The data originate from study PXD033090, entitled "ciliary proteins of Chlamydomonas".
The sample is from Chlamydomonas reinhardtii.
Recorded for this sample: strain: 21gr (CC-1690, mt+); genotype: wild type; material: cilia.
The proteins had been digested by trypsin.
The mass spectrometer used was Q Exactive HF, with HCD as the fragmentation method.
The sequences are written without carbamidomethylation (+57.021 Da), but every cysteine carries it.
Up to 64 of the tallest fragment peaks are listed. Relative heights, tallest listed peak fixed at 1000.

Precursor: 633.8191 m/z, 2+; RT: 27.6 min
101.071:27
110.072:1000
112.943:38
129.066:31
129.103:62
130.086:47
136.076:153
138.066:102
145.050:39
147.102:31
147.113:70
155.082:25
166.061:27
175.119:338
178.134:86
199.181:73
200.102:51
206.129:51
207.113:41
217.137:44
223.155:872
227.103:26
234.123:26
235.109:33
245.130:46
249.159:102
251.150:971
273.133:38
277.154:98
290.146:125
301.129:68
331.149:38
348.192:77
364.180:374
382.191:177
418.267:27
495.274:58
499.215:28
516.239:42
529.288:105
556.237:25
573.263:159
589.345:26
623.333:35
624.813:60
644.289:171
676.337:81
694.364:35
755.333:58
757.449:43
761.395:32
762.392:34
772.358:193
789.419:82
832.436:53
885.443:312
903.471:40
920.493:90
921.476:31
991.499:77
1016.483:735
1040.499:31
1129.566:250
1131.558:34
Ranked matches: {"HLMLQAGPEDR": "99%"}
Modifications: none | Calculated mass: 1265.6187 Da | Precursor error: +3.9 ppm | Bond coverage: 9 of 10 | Protein: Flagellar associated protein (CHLRE_14g614850v5, A0A2K3CXH6) | Residues: 369-379 | Taxon: Chlamydomonas reinhardtii | Neutral mass: 1265.624 Da | Residues the ladder does not order: P8-E9
Interpreted peaks:
101.071:27 "immonium Q"
110.072:1000 "immonium H"
112.943:38 "n/a"
129.066:31 "internal AG"
129.103:62 "n/a"
130.086:47 "n/a"
136.076:153 "n/a"
138.066:102 "n/a"
145.050:39 "n/a"
147.102:31 "n/a"
147.113:70 "n/a"
155.082:25 "internal GP"
166.061:27 "n/a"
175.119:338 "y1"
178.134:86 "n/a"
199.181:73 "n/a"
200.102:51 "internal QA"
206.129:51 "n/a"
207.113:41 "n/a"
217.137:44 "internal LM-CO"
223.155:872 "a2"
227.103:26 "internal PE"
234.123:26 "n/a"
235.109:33 "n/a"
245.130:46 "internal LM"
249.159:102 "n/a"
251.150:971 "b2"
273.133:38 "n/a"
277.154:98 "n/a"
290.146:125 "y2"
301.129:68 "n/a"
331.149:38 "n/a"
348.192:77 "n/a"
364.180:374 "b3-H2O"
382.191:177 "b3"
418.267:27 "n/a"
495.274:58 "b4"
499.215:28 "y4-NH3"
516.239:42 "y4"
529.288:105 "n/a"
556.237:25 "y5-NH3"
573.263:159 "y5"
589.345:26 "n/a"
623.333:35 "b5"
624.813:60 "precursor-H2O++"
644.289:171 "n/a"
676.337:81 "n/a"
694.364:35 "b6"
755.333:58 "y7-NH3"
757.449:43 "n/a"
761.395:32 "n/a"
762.392:34 "n/a"
772.358:193 "y7"
789.419:82 "n/a"
832.436:53 "n/a"
885.443:312 "y8"
903.471:40 "n/a"
920.493:90 "n/a"
921.476:31 "n/a"
991.499:77 "n/a"
1016.483:735 "y9"
1040.499:31 "n/a"
1129.566:250 "y10"
1131.558:34 "n/a"